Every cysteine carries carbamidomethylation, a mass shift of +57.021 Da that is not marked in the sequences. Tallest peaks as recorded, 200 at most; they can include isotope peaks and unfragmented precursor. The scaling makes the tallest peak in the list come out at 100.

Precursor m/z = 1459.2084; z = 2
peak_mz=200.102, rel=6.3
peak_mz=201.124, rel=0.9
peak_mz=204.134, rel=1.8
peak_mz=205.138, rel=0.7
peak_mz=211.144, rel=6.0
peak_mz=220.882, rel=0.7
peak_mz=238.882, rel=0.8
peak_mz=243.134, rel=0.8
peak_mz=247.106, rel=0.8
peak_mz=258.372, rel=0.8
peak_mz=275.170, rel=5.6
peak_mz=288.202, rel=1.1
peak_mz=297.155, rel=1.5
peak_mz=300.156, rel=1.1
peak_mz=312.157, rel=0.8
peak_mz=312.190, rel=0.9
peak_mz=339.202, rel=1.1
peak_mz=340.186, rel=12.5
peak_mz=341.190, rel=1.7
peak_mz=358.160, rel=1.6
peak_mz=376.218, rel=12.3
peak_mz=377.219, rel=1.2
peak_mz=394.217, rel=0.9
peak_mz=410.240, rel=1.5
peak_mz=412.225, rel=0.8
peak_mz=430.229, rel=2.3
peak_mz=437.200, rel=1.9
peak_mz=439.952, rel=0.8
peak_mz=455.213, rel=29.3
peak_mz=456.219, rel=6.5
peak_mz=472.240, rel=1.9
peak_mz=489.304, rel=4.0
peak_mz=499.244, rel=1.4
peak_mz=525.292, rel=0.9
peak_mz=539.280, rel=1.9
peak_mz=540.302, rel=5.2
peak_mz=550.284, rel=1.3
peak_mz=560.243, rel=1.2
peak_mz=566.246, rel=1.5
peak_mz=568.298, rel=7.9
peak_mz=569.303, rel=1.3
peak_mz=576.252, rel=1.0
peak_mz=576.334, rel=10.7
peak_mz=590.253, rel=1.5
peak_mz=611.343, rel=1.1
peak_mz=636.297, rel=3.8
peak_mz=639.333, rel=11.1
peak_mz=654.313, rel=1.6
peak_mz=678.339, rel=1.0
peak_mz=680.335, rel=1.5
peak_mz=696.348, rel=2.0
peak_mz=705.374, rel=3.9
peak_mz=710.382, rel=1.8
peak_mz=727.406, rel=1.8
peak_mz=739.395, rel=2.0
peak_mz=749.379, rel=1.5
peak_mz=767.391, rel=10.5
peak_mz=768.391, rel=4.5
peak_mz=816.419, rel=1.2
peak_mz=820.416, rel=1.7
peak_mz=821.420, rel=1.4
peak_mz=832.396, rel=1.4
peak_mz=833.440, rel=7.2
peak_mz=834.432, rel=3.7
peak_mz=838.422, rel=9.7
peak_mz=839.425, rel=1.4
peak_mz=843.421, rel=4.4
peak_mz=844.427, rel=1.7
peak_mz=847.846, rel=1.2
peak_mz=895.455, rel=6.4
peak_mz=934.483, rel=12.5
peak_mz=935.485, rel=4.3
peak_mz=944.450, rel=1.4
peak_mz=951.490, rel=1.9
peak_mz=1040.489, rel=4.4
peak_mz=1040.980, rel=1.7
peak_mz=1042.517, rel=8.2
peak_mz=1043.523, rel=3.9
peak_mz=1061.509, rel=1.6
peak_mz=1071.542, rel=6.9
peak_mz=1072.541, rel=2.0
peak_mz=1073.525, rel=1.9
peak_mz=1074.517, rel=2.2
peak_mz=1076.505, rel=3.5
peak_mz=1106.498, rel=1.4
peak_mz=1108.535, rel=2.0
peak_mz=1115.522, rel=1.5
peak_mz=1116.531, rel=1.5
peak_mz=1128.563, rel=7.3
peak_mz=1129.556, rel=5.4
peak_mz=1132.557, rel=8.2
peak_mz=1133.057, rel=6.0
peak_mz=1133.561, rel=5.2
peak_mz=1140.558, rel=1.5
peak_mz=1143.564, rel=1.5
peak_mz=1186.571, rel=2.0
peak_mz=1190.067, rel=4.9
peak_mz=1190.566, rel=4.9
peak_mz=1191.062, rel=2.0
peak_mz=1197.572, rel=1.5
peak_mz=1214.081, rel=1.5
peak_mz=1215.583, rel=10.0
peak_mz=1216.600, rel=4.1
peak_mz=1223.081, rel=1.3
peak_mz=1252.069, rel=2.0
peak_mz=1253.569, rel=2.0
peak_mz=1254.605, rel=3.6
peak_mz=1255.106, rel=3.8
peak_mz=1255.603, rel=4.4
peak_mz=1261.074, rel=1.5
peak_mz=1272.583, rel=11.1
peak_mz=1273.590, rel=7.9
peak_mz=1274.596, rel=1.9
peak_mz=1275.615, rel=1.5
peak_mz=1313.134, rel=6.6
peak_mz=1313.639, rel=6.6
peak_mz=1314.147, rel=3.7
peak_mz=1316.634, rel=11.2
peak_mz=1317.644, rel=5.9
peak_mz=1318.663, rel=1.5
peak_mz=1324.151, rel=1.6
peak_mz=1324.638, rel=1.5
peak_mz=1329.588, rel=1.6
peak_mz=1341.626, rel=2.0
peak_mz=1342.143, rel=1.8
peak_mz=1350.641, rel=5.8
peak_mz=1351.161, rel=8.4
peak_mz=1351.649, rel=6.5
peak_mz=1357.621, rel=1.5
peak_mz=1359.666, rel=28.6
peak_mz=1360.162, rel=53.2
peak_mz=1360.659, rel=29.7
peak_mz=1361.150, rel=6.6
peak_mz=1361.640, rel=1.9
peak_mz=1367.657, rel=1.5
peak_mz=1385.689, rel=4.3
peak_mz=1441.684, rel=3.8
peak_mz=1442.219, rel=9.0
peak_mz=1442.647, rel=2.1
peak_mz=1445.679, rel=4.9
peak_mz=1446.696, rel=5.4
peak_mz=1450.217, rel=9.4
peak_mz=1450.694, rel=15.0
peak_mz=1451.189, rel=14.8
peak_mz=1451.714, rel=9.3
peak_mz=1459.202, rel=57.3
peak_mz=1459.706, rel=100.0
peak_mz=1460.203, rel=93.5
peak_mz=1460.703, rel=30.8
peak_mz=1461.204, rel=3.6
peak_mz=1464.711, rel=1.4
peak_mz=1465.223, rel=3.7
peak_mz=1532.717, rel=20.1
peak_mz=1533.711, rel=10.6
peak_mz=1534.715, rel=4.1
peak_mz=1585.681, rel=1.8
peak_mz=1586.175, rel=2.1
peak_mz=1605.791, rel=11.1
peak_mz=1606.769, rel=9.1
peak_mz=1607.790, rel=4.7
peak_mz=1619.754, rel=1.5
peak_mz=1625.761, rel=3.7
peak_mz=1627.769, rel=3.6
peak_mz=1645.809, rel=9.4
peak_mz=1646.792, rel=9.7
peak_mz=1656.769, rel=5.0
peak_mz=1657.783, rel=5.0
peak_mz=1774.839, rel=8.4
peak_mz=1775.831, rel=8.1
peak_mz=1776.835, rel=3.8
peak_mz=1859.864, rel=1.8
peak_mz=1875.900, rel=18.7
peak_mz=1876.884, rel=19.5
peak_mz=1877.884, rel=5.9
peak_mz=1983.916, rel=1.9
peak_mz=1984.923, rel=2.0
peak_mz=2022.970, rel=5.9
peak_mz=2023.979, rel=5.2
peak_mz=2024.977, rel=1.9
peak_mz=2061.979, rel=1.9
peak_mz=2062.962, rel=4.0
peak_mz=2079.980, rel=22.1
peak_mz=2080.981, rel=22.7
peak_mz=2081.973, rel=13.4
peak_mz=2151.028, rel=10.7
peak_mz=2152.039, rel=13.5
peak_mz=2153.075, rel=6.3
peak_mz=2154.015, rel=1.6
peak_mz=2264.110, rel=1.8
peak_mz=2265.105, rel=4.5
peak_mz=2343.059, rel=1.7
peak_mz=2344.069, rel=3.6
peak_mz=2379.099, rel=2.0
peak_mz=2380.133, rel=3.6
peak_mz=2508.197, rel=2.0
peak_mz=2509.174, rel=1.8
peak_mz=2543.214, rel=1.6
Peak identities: 1459.706: p^2+ iso1, 1460.203: p^2+ iso2, 1459.202: p^2+, 1360.162: y26^2+ iso1, 1460.703: p^2+ iso3, 1360.659: y26^2+ iso2, 455.213: int PLED, 1359.666: y26^2+, 2080.981: y20 iso1, 2079.980: y20, 1532.717: y15, 1875.900: y18, 1450.694: p-17^2+, 1451.189: p-17^2+ iso1, 2152.039: y21 iso1, 2081.973: y20 iso2, 934.483: y9, 340.186: int PLE, 376.218: y4, 1316.634: y13, 639.333: int PLEDLA, 2151.028: y21, 576.334: y6, 1533.711: y15 iso1, 767.391: b7, 1215.583: y12, 838.422: b8, 1450.217: p-18^2+, 1645.809: y16, 1351.161: y26-17^2+, 1774.839: y17, 1042.517: b10, 1132.557: y22^2+, 1775.831: y17 iso1, 568.298: int PLEDL, 1128.563: y11, 833.440: y8, 1071.542: y10, 1313.639: b25-18^2+ iso1, 1313.134: b25-18^2+, 1361.150: y26^2+ iso3, 456.219: int PLED iso1, 895.455: b9, 200.102: b2, 1133.057: y22^2+ iso1, 211.144: int PL, 1317.644: y13 iso1, 2022.970: y19, 1350.641: y26-18^2+, 275.170: y3, 1133.561: y22^2+ iso2, 2023.979: y19 iso1, 1190.067: y23^2+, 1445.679: y14, 1190.566: y23^2+ iso1, 768.391: b7 iso1, 2265.105: y22 iso1, 1255.603: y24^2+ iso2, 1040.489: y20^2+, 935.485: y9 iso1, 1385.689: b13, 1534.715: y15 iso2, 489.304: y5, 2062.962: y20-17, 1043.523: b10 iso1, 705.374: y7, 636.297: b6-18, 1255.106: y24^2+ iso1, 1776.835: y17 iso2, 1314.147: b25-18^2+ iso2, 1254.605: y24^2+, 1627.769: y16-18, 1191.062: y23^2+ iso2, 1072.541: y10 iso1, 1984.923: b19 iso1, 2508.197: y24, 2379.099: y23, 739.395: a7, 2024.977: y19 iso2, 539.280: b5, 1983.916: b19, 2061.979: y20-18, 2264.110: y22, 204.134: y2, 820.416: b8-18, 341.190: int PLE iso1, 358.160: int LED, 654.313: b6, 410.240: b4, 1367.657: b13-18, 297.155: b3, 1357.621: b26^2+, 749.379: b7-18, 1143.564: b11, 1197.572: y12-18, 839.425: b8 iso1, 821.420: b8-18 iso1, 569.303: int PLEDL iso1, 816.419: y8-17, 377.219: y4 iso1, 300.156: int DLA, 339.202: int QPL, 201.124: int LS, 243.134: int LE
Proposed sequence: AQPLEDLAGFTELSETSGHTQESLTAGK (99%)
Mods: none
Molecular formula: C124H197N33O48
Monoisotopic mass: 2916.3989 Da
Explained intensity: 78%
Bond coverage: 25 of 27
Protein match: Proliferation marker protein Ki-67 (MKI67, P46013)
Position in protein: 2673-2700
Protein's organism: Homo sapiens
Stretches of unproven order: A1-Q2, G27-K28

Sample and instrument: The sample was obtained from Homo sapiens. Conditions of this sample: strain: LoVo. Digestion protease: trypsin. Fragmentation used: HCD.